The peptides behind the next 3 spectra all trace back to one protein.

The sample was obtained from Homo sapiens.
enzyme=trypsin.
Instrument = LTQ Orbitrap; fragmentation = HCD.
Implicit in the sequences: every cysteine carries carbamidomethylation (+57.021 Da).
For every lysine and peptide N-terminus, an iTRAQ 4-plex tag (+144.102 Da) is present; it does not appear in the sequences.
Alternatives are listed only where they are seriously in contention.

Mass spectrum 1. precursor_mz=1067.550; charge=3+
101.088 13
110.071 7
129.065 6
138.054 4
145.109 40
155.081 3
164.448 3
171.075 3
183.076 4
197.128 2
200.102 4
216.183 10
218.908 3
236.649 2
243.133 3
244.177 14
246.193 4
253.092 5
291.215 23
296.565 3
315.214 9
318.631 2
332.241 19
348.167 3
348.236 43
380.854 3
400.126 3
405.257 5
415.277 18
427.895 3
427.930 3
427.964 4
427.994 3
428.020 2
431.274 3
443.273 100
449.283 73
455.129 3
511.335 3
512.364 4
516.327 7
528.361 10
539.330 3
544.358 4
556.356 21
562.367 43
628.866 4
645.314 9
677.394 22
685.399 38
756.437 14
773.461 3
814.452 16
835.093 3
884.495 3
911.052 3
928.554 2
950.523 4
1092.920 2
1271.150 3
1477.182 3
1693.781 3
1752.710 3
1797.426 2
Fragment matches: y1 (291.215), y2 (348.236), y3 (449.283), y4 (562.367), y5 (677.394), y6 (814.452), b1 (244.177), b2 (315.214), b3 (443.273), b4 (556.356), b5 (685.399), b6 (756.437), b7 (884.495), y3-H2O (431.274), y4-H2O (544.358), b4-NH3 (539.330), a1 (216.183), a3 (415.277), a4 (528.361), int(AQ) (200.102), int(LE) (243.133), int(HD) (253.092), int(PCKD) (645.314), immonium H (110.071), intact tag (145.109)
Candidate: VAQLEAQCQEPCKDTVQIHDITGK (very strong)

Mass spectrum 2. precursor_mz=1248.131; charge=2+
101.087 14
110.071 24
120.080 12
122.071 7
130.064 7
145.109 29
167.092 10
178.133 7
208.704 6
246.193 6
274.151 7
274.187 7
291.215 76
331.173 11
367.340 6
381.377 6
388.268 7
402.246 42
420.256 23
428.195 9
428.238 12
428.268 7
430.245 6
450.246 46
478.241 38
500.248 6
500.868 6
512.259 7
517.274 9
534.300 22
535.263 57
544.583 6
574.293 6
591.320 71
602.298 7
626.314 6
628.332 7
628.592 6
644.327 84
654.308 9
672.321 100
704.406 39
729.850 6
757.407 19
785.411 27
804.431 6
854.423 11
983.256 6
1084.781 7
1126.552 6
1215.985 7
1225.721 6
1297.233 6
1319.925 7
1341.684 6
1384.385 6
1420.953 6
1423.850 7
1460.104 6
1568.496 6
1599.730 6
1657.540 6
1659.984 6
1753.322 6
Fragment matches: y1 (291.215), y2 (420.256), y3 (534.300), y4 (591.320), y5 (704.406), b1 (274.151), b2 (331.173), b3 (478.241), b4 (535.263), b5 (672.321), b6 (785.411), b13(2+) (729.850), y1-NH3 (274.187), y2-H2O (402.246), y3-NH3 (517.274), y4-NH3 (574.293), b5-H2O (654.308), b7-H2O (854.423), a3 (450.246), a5 (644.327), a6 (757.407), immonium H (110.071), immonium F (120.080), intact tag (145.109)
Candidate: EGFGHLSPTGTTEFWLGNEK (very strong)

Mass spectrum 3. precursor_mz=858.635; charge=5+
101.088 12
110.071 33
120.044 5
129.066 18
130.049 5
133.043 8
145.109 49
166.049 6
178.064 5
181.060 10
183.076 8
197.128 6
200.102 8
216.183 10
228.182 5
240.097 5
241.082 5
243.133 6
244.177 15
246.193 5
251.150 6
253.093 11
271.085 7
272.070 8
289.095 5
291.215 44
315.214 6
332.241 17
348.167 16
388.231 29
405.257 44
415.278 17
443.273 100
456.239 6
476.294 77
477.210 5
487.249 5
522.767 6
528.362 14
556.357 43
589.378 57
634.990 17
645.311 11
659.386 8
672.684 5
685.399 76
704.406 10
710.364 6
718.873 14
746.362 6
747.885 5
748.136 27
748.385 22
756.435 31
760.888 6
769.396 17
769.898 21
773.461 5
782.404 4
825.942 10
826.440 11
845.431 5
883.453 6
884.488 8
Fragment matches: y1 (291.215), y2 (405.257), y3 (476.294), y4 (589.378), y5 (704.406), y10(2+) (718.873), y11(2+) (769.396), y12(2+) (825.942), y13(2+) (883.453), y14(3+) (634.990), y15(3+) (672.684), b1 (244.177), b2 (315.214), b3 (443.273), b4 (556.357), b5 (685.399), b6 (756.435), b7 (884.488), y2-NH3 (388.231), y10-NH3(2+) (710.364), y11-NH3(2+) (760.888), a1 (216.183), a3 (415.278), a4 (528.362), int(AQ) (200.102), int(LE) (243.133), int(IH) (251.150), int(HD) (253.093), int(QC) (289.095), int(PCKD) (645.311), int(PCKDT) (746.362), int(PCKDTV) (845.431), immonium H (110.071), immonium C(cam) (133.043), intact tag (145.109), y11(2+) isotope (769.898), y12(2+) isotope (826.440)
Candidate: VAQLEAQCQEPCKDTVQIHDITGKDCQDIANK (very strong)

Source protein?
Fibrinogen gamma chain (FGG, P02679).

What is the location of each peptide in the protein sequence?
VAQLEAQCQEPCKDTVQIHDITGK (154-177), VAQLEAQCQEPCKDTVQIHDITGKDCQDIANK (154-185), EGFGHLSPTGTTEFWLGNEK (239-258).

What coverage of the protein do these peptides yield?
Out of 453 residues, 52; that is 11%.